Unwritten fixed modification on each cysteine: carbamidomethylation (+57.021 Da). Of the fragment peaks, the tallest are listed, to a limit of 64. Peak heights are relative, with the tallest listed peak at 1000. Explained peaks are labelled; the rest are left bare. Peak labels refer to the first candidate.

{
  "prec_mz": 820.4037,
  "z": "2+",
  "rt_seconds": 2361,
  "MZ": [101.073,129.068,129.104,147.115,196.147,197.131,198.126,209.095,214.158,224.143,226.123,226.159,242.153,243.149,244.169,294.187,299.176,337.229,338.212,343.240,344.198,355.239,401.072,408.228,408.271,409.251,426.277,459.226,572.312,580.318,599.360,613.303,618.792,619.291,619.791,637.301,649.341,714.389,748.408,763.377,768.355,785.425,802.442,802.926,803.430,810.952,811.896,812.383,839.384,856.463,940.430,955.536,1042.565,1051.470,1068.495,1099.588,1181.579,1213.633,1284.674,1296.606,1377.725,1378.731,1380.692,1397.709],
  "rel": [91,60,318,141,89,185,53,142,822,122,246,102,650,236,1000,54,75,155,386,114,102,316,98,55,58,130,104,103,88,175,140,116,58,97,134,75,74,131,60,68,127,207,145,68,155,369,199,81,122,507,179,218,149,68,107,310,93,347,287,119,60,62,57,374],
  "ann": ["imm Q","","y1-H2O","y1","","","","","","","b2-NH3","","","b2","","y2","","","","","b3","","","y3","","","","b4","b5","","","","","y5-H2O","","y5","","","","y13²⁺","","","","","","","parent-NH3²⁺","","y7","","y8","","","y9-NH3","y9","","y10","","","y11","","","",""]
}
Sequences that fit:
1. NKTDLQTAMNDNFK: 0.99
Chemical formula: C68H110N20O25S
Mass error: +15.6 ppm
Backbone bonds with an ion: 11 of 13
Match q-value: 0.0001
Neutral mass: 1638.793 Da
Order not shown by the fragments: A8-M9, N10-D11

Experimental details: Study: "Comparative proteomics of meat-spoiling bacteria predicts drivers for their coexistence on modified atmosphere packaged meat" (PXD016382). Recorded for this sample: material: bacterial cells; medium: meat simulation medium; time: exponential growth phase. The proteins were cleaved with trypsin. Precursors were fragmented using HCD; instrument: Q Exactive HF-X.